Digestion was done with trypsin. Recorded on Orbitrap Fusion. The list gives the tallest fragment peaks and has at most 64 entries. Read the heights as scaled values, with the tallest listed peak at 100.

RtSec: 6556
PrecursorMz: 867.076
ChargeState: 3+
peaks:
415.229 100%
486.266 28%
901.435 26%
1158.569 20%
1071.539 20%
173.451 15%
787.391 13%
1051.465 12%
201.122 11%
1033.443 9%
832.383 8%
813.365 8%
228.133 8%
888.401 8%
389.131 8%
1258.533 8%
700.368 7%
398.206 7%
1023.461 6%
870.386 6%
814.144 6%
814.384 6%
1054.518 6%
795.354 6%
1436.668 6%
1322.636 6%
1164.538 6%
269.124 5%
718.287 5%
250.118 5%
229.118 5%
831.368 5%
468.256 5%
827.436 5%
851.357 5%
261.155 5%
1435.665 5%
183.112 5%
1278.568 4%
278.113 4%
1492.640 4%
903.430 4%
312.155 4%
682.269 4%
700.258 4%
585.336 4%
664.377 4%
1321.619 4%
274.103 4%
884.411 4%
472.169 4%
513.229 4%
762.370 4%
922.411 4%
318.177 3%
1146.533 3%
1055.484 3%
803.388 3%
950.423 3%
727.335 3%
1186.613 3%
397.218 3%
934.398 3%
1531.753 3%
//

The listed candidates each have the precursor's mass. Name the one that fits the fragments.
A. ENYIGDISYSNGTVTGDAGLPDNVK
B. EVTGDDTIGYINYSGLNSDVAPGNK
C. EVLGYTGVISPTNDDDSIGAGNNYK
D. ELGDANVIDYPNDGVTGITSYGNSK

Candidate B.

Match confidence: 0.99
Peaks accounted for: 261.155 = y2 | 318.177 = y3 | 415.229 = y4 | 486.266 = y5 | 585.336 = y6 | 700.368 = y7 | 787.391 = y8 | 901.435 = y9 | 1071.539 = y11 | 1158.569 = y12 | 1435.665 = y14 | 229.118 = b2 | 718.287 = b7 | 831.368 = b8 | 888.401 = b9 | 1051.465 = b10 | 1164.538 = b11 | 1278.568 = b12 | 397.218 = y4-H2O | 398.206 = y4-NH3 | 884.411 = y9-NH3 | 1054.518 = y11-NH3 | 312.155 = b3-H2O | 813.365 = b8-H2O | 870.386 = b9-H2O | 1033.443 = b10-H2O | 1146.533 = b11-H2O | 201.122 = a2 | 1023.461 = a10 | 228.133 = internal IN | 250.118 = internal NY-CO | 269.124 = internal PGN | 274.103 = internal TGD | 278.113 = internal NY | 389.131 = internal TGDD | 1436.668 = y14 isotope